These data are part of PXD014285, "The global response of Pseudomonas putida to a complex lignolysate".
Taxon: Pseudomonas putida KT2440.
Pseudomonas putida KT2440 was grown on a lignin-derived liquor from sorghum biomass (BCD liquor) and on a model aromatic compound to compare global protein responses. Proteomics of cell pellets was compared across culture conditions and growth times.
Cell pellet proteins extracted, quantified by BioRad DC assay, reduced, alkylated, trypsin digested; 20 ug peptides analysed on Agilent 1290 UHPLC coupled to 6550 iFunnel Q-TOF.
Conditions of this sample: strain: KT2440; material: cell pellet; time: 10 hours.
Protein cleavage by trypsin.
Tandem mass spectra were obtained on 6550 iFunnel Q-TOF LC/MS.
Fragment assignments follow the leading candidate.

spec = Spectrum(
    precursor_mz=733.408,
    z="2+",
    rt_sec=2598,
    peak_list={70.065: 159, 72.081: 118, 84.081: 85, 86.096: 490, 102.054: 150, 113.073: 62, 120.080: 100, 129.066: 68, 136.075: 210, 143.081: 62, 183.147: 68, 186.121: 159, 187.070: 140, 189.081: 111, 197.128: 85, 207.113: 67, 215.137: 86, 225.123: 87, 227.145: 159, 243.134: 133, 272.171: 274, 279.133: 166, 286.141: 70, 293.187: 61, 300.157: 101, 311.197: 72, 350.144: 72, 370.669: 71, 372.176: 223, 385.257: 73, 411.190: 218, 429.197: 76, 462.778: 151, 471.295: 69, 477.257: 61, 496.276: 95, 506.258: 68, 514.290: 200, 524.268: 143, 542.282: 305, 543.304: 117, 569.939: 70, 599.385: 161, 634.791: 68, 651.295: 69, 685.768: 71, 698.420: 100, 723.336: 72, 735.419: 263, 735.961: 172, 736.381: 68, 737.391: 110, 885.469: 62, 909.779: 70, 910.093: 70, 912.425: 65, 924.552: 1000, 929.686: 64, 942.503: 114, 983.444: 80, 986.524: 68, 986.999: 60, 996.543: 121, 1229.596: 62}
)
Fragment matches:
924.55,y8
86.10,imm L/I
542.28,b5
272.17,y2
372.18,b3
411.19,b4-H2O
514.29,a5
599.39,y5
70.07,imm P
462.78,y8(2+)
102.05,a1
524.27,b5-H2O
187.07,internal EG
243.13,b2
72.08,imm V
300.16,internal LEG
225.12,b2-H2O
215.14,a2
429.20,b4
385.26,y3
What it could be:
#1 ELEGLPEVTLLPR [confident, 99%]
Modified residues: none | Calculated monoisotopic mass: 1464.8188 Da | Cleavages seen: 7 of 12 | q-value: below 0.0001 | Protein match: Sarcosine oxidase subunit alpha (soxA, Q88R09) | Residues: 231-243 | Precursor neutral mass: 1464.801 Da